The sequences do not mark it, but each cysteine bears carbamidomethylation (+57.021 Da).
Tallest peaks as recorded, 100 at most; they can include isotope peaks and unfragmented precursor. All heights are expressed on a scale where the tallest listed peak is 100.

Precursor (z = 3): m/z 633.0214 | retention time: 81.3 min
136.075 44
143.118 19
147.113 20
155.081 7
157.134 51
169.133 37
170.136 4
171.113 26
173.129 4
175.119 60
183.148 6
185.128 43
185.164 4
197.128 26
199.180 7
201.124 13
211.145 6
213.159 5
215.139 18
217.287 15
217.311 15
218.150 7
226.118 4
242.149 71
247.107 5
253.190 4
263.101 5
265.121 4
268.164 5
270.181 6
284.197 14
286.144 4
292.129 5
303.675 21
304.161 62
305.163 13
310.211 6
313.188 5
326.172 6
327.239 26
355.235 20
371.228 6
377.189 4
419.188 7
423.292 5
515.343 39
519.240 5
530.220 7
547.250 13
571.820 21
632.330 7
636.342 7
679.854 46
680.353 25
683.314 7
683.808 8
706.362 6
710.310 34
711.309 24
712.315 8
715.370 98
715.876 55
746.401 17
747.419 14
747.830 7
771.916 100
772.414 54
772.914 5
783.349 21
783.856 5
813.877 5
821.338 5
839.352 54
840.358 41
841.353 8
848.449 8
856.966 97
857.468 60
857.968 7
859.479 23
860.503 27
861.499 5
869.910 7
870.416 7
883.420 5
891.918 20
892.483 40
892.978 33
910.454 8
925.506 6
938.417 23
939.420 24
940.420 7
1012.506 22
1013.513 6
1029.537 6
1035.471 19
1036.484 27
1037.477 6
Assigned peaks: 175.119: y_1 | 515.343: y_4 | 1029.537: y_9 | 571.820: y_10++ | 636.342: y_11++ | 679.854: y_12++ | 715.370: y_13++ | 771.916: y_14++ | 856.966: y_16++ | 892.483: y_17++ | 185.128: b_2 | 242.149: b_3 | 355.235: b_4 | 1012.506: y_9-NH3 | 706.362: y_13-H2O++ | 848.449: y_16-NH3++ | 157.134: a_2 | 327.239: a_4 | 143.118: internal-GL-CO | 171.113: internal-GL | 284.197: internal-GLL | 680.353: y_12++ M+1 | 715.876: y_13++ M+1 | 772.414: y_14++ M+1 | 772.914: y_14++ M+2 | 857.468: y_16++ M+1 | 857.968: y_16++ M+2 | 892.978: y_17++ M+1 | 1013.513: y_9-NH3 M+1
Peptide candidates:
- LAGLLASELGENVDLARR (confidence 0.99)
Mods: none | Molecular formula: C81H141N25O27 | Theoretical neutral mass: 1896.0429 Da | Precursor error: -0.3 ppm | Share of listed intensity explained: 54% | Bonds covered: 11 of 17 | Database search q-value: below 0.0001 | Protein: Ribonuclease Y (rny, Q8DVK7) | Residues the ladder does not order: G10-D14, L15-R17
Probably co-isolated: IKELFDLPVEYQDER, charge 3, m/z 631.99; its peaks: 304.161: y_2 | 371.228: b_3 | 419.188: y_3 | 547.250: y_4 | 710.310: y_5 | 839.352: y_6 | 938.417: y_7 | 1035.471: y_8

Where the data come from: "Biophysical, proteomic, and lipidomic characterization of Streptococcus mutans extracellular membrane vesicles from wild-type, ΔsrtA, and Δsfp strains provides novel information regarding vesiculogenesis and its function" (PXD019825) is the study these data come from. The sample comes from Streptococcus mutans serotype C. The sample: material: cytoplasmic membrane; medium: Terleckyj defined medium; genotype: wild type. Protein digestion was performed with trypsin. The data come from Q Exactive HF.